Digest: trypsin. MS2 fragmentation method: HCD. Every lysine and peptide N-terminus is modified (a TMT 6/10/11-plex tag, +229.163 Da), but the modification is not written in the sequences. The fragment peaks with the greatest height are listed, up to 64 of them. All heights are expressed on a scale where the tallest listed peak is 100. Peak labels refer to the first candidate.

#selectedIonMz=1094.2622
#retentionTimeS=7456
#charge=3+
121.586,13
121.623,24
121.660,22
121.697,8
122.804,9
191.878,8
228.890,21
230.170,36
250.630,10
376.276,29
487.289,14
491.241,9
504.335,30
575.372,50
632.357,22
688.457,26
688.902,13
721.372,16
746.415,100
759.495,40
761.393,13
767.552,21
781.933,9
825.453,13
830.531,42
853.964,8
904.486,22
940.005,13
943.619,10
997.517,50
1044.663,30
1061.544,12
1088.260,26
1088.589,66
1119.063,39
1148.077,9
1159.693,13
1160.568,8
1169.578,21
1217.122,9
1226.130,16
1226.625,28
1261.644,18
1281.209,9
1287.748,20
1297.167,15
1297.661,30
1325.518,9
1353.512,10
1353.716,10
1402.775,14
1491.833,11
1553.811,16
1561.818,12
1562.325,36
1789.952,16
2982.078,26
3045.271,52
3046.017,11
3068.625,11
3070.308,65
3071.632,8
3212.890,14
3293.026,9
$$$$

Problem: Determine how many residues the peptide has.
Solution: The peptide is 25 residues long.

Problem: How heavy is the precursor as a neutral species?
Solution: The neutral mass is 3279.765 Da, from (m/z − 1.00728) × 3.

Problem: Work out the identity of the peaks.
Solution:
376.276,y1
504.335,y2
575.372,y3
688.457,y4
759.495,y5
830.531,y6
943.619,y7
1044.663,y8
1159.693,y9
1287.748,y10
1402.775,y11
1789.952,y16
721.372,b4
632.357,b7^2
688.902,b8^2
1491.833,b9
746.415,b9^2
781.933,b10^2
825.453,b11^2
853.964,b12^2
904.486,b13^2
940.005,b14^2
997.517,b15^2
1061.544,b16^2
1119.063,b17^2
1169.578,b18^2
1226.130,b19^2
1261.644,b20^2
1297.167,b21^2
1353.716,b22^2
1160.568,b18-H2O^2
1217.122,b19-H2O^2
1088.260,p-H2O^3
1088.589,p-NH3^3
230.170,whole tag
1226.625,b19^2 13C
1297.661,b21^2 13C

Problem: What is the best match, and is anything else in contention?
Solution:
1) SFQEANKLDASGTADQDTLAALAQK | 99%

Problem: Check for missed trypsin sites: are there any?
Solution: Total missed: 1 (after K7).

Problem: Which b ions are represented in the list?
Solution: b4, b7, b8, b9, b10, b11, b12, b13, b14, b15, b16, b17, b18, b19, b20, b21 and b22.